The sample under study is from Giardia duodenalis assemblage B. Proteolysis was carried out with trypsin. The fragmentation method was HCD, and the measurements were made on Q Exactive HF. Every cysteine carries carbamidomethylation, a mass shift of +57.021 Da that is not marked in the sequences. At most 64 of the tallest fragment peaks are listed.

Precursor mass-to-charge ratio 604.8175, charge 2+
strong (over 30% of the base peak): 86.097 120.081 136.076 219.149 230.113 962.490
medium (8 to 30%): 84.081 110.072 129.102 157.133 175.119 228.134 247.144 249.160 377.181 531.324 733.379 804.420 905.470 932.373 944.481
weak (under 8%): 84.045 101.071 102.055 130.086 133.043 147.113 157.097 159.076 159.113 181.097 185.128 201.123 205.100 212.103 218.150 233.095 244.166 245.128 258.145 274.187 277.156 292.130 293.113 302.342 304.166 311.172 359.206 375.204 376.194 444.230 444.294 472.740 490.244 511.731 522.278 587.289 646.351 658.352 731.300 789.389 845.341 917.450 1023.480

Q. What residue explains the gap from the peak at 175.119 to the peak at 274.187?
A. Difference 99.068, in line with valine (V) (residue mass 99.068).

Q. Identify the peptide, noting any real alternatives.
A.
* FVGTASDSAVVR | very high, 99%

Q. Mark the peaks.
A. 219.149 a2+, 962.490 y10+, 120.081 imm(F), 230.113 internal-GTA, 733.379 y7+, 247.144 b2+, 804.420 y8+, 175.119 y1+, 129.102 internal-VG-CO, 531.324 y5+, 905.470 y9+, 944.481 y10-H2O+, 472.740 y10-H2O++, 157.097 internal-VG, 646.351 y6+, 304.166 b3+, 159.076 internal-GT, 212.103 internal-GTA-H2O, 522.278 y11-H2O++, 274.187 y2+, 444.230 y9-H2O++, 258.145 internal-VGT, 444.294 y4+

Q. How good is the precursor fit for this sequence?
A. theoretical_mz=604.8171; error=+0.6 ppm.

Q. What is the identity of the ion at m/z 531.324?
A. The identity of the m/z 531.324 peak is y5+: the last 5 residues (SAVVR), charge 1+.

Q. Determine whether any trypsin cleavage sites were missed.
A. It has none.

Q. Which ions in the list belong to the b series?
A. b2 and b3.